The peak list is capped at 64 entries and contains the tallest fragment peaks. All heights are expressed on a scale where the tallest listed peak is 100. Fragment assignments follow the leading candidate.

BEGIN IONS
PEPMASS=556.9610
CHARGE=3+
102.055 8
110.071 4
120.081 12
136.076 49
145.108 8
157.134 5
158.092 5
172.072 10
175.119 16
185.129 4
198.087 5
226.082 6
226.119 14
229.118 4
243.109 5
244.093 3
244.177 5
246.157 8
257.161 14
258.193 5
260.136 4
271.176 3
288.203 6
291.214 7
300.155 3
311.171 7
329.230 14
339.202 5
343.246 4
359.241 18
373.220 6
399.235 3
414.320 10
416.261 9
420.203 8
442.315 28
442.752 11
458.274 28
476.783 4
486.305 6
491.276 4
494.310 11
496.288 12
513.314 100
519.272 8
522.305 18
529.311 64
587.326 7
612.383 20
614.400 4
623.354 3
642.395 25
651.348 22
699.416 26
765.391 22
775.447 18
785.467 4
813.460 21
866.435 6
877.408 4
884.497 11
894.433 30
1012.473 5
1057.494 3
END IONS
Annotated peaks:
102.055,imm E
136.076,imm Y
145.108,cleaved tag
158.092,y1-NH3
175.119,y1
226.082,EN-H2O internal
226.119,PQ internal
244.093,EN internal
246.157,b1
257.161,y4^2
271.176,y2-NH3
288.203,y2
339.202,PQI internal
359.241,b2
399.235,y3-NH3
416.261,y3
494.310,a3
496.288,y4-NH3
513.314,y4
522.305,b3
612.383,y5
623.354,a4
651.348,b4
765.391,b5
775.447,y6
866.435,a6
877.408,b6-NH3
894.433,b6
1057.494,b7
Interpretation: [+144.1021]-TLYENEYVPQIR [0.99]
Mods: an iTRAQ 4-plex tag on the N-terminus; Chemical formula: C73[13C]3H117N18[15N]O23; Monoisotopic mass: 1667.8641 Da; Cleavages seen: 11 of 11; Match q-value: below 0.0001; Protein match: Ppnx protein (4930519F16Rik, Q8K3S1); Location: 270-281; Taxon: Mus musculus; Observed mass: 1667.861 Da

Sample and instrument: Source species: Mus musculus. Conditions of this sample: material: sperm; itraq mix: Cmtm4 knockout and wild type. Digestion protease: trypsin. The mass spectrometer used for acquisition was Q Exactive.